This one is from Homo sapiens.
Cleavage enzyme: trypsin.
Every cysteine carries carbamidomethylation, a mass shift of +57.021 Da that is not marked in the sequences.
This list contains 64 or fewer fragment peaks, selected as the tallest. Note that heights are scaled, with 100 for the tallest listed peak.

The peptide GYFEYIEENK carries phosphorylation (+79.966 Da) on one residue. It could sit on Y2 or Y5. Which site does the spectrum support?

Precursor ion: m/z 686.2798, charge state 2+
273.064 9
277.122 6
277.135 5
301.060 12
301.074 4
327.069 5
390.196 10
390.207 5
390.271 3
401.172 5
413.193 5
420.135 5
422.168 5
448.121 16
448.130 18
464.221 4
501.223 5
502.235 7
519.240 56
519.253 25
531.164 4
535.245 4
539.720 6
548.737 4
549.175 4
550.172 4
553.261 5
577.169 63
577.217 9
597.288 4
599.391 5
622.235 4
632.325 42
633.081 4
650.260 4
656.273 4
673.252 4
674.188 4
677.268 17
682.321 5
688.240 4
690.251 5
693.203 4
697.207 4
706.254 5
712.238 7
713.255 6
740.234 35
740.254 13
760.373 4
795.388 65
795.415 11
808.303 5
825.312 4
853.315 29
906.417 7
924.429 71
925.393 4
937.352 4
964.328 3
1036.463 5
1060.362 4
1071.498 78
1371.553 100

The site that agrees with y6 at 795.388, y7 at 924.429 and y8 at 1071.498 is Y2 and not Y5. The modification sits at Y2, so the peptide is GY(ph)FEYIEENK.

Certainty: confident
Annotation:
  390.196 y3
  519.240 y4
  632.325 y5
  795.388 y6
  924.429 y7
  1071.498 y8
  301.060 b2
  448.130 b3
  577.169 b4
  740.234 b5
  853.315 b6
  501.223 y4-H2O
  906.417 y7-H2O
  273.064 a2
  420.135 a3
  549.175 a4
  712.238 a5
  677.268 precursor-H2O^2+
  1371.553 precursor
  553.261 int. FEYI